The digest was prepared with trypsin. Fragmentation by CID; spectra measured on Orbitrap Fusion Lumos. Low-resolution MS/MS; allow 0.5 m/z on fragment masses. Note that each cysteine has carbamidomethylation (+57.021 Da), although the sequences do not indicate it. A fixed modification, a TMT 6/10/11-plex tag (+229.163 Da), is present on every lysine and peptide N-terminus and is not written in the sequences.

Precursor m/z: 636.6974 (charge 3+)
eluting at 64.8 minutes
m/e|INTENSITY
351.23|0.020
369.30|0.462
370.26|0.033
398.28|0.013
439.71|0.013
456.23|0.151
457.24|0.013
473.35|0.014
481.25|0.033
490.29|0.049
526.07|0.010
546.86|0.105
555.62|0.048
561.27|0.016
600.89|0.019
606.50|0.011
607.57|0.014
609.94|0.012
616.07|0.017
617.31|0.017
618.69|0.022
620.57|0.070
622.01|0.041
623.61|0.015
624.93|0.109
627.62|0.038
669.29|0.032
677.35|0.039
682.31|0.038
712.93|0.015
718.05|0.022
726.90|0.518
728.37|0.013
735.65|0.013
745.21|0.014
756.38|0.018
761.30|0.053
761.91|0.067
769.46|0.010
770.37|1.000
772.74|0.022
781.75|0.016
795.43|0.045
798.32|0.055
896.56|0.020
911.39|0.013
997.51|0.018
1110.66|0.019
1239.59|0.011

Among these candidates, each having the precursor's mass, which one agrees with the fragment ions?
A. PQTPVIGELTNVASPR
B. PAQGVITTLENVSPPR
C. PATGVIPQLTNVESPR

B - PAQGVITTLENVSPPR. Matched ions (b and y): 1 for A, 15 for B and 5 for C.

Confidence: 99%
Explained peaks: 770.37 b13²⁺ | 726.90 b12²⁺ | 369.30 y3 | 456.23 y4 | 546.86 b9-H2O²⁺ | 620.57 b10²⁺ | 798.32 y7 | 761.30 b13-H2O²⁺ | 490.29 b8-H2O²⁺ | 795.43 b6 | 677.35 b11²⁺ | 682.31 b5 | 669.29 y6 | 718.05 b12-H2O²⁺ | 457.24 y4 iso1